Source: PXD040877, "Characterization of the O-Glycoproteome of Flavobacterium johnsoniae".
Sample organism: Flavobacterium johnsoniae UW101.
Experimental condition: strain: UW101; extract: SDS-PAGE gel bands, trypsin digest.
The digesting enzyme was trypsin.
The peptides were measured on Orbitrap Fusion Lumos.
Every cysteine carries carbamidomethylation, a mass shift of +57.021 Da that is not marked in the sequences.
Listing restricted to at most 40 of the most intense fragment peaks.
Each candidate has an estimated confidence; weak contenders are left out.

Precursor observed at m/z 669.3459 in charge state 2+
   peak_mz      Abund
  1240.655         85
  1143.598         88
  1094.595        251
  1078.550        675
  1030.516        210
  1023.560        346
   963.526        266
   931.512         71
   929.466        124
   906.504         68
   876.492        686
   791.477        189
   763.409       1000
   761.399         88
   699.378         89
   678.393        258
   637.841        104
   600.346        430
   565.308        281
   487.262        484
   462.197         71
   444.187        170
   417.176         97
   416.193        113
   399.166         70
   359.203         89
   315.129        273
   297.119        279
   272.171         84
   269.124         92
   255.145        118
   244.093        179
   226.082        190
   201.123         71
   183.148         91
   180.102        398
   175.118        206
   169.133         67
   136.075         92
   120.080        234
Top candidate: ENAFLYLGASPR (confidence 99%)
Precursor mass error: -0.2 ppm
Explained intensity: 59%
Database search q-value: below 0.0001
Protein: ATPase associated with various cellular activities, AAA_3 (Fjoh_2229, A5FHS1)
Taxon: Flavobacterium johnsoniae
Measured neutral mass: 1336.677 Da
Peak annotations:
763.409: y7
876.492: y8
487.262: y5
600.346: y6
1023.560: y9
297.119: b3-H2O
315.129: b3
1094.595: y10
120.080: imm F
175.118: y1
226.082: b2-H2O
244.093: b2
444.187: b4-H2O
255.145: y2-NH3
136.075: imm Y
359.203: y3
272.171: y2
462.197: b4
Another precursor seems to contribute: LM(+15.99)DGDLIYNLR (2+, m/z 669.84): y4 565.308, y5 678.393, y6 791.477, y7 906.504, y8 963.526, y9 1078.550